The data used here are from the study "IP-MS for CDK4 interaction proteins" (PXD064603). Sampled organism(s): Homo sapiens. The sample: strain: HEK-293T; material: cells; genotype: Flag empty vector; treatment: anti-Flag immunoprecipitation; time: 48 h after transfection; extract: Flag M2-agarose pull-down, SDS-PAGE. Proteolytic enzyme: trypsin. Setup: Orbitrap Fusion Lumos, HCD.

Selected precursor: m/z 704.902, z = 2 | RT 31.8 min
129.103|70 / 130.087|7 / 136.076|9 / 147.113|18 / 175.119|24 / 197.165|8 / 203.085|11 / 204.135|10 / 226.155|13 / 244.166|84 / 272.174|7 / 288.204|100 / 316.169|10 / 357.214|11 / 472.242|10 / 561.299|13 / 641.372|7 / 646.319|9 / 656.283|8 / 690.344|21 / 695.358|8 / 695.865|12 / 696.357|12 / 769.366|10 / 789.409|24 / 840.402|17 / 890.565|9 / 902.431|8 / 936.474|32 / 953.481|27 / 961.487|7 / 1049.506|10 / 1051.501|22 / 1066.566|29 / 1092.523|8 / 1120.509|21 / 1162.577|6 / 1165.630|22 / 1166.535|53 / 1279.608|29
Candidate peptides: {"C(+71.04)TTAAHLALLVPK": "likely, 65%", "something else": "unlikely, 35%"}
Precursor neutral mass: 1407.789 Da
Fragment matches:
147.113 → y1
244.166 → y2
890.565 → y8
656.283 → b6
769.366 → b7
840.402 → b8
953.481 → b9
1066.566 → b10
1165.630 → b11
129.103 → y1-H2O
130.087 → y1-NH3
226.155 → y2-H2O